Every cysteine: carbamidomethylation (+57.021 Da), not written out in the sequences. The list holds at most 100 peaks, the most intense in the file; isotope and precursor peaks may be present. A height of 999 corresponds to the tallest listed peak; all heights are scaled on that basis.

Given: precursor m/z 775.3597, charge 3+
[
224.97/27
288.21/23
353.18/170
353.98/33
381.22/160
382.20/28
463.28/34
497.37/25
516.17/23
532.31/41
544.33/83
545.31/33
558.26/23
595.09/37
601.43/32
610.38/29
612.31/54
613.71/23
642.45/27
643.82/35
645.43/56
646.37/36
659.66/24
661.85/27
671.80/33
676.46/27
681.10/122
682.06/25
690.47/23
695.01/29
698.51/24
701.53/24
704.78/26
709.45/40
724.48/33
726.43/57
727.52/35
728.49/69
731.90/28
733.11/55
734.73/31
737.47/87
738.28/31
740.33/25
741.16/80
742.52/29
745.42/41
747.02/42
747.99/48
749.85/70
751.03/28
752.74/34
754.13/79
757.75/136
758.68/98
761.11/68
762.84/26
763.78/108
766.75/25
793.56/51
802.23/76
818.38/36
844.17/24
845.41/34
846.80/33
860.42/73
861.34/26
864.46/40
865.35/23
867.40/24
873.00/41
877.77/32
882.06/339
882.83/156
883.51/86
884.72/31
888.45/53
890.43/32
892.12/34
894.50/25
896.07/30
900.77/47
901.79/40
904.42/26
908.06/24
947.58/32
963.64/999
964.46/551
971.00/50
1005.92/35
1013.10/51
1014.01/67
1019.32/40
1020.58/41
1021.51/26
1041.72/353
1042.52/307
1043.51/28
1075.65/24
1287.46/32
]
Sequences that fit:
#1 EIGVYCELHPFDMSNEDIR (99%)
Modifications: only the fixed ones
Theoretical neutral mass: 2323.0249 Da
Precursor mass error: +13.9 ppm
Explained intensity: 34%
Backbone bonds with an ion: 8 of 18
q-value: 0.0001
Residues whose order the peaks leave open: E1-I2, G3-V4, C6-E7, H9-D12, M13-N15, E16-D17, I18-R19
Annotated peaks:
| m/z | ion |
|---|---|
| 963.64 | y_15^2 |
| 1041.72 | y_17^2 |
| 882.06 | y_14^2 |
| 381.22 | b_4-18 |
| 681.10 | y_11^2 |
| 737.47 | y_12^2 |
| 544.33 | b_5-18 |
| 532.31 | y_4 |
| 864.46 | y_7 |
| 545.31 | b_5-18 isotope |
| 382.20 | b_4-18 isotope |
| 865.35 | y_7 isotope |
| 288.21 | y_2 |

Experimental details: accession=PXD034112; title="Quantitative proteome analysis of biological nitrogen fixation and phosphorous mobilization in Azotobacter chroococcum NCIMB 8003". Conditions of this sample: organism: Azotobacter chroococcum; strain: NCIMB 8003; material: cells. Enzymatic digestion was performed using trypsin. These are CID spectra acquired on Orbitrap Fusion. MS2 resolution: low (0.5 m/z tolerance).